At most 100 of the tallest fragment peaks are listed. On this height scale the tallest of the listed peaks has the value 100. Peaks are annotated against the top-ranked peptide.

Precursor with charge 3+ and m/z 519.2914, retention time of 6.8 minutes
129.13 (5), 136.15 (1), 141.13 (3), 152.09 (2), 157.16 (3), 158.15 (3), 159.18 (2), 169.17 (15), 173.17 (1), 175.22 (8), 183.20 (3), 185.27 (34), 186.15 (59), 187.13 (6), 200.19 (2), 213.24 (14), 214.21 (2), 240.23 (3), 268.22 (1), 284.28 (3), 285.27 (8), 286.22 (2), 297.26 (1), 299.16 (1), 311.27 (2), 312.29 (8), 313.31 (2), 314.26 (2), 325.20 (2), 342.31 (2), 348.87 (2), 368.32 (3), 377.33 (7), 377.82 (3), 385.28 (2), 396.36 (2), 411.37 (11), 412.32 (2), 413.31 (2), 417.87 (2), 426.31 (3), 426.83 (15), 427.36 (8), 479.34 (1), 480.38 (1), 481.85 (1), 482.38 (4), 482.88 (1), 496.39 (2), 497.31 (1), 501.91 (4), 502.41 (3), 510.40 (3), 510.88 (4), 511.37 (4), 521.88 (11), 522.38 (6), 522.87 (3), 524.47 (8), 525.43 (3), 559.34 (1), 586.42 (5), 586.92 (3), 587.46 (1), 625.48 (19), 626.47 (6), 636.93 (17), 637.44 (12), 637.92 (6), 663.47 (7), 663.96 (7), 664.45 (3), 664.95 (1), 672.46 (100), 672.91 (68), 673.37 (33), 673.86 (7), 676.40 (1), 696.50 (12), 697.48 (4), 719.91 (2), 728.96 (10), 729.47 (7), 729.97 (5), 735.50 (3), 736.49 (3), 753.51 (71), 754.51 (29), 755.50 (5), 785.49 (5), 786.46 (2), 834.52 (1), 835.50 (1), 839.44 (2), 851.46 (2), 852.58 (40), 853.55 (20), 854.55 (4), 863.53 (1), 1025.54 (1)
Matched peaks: 175.22: y1 +R; 785.49: y7; 521.88: y9++ +TR; 586.42: y10++ +E; 636.93: y11++ +T; 672.46: y12++ +A; 728.96: y13++ +I; 213.24: b2 +VI; 284.28: b3 +A; 753.51: b7-H2O; 185.27: a2; 754.51: b7-H2O isotope; 786.46: y7 isotope
Shortlist:
1. VIATETRPIQQGSR | confident, 99%
Theoretical neutral mass: 1554.8478 Da | Error: +2.9 ppm | Cleavages seen: 7 of 13 | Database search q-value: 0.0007 | Taxon: Nitrosopumilus maritimus | Precursor neutral mass: 1554.852 Da | Order not fixed by the main ion series: T6-R7, P8-S13

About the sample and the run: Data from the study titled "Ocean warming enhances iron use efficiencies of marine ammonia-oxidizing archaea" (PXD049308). Taxon: Nitrosopumilus maritimus SCM1. The study asks how growth temperature and iron availability interact to shape iron requirements and iron use efficiency in the marine ammonia-oxidizing archaeon Nitrosopumilus maritimus SCM1. Cultures were grown at 23, 27 and 32 °C under low-iron (250 nM) and high-iron (1.25 µM) conditions, and whole-cell proteomes were compared. Sample details: strain: SCM1; material: whole cells; medium: trace metal clean medium with 1 mM ammonia. Cleavage enzyme: trypsin. MS/MS acquired on Orbitrap Fusion. MS2 resolution: low (0.5 m/z tolerance).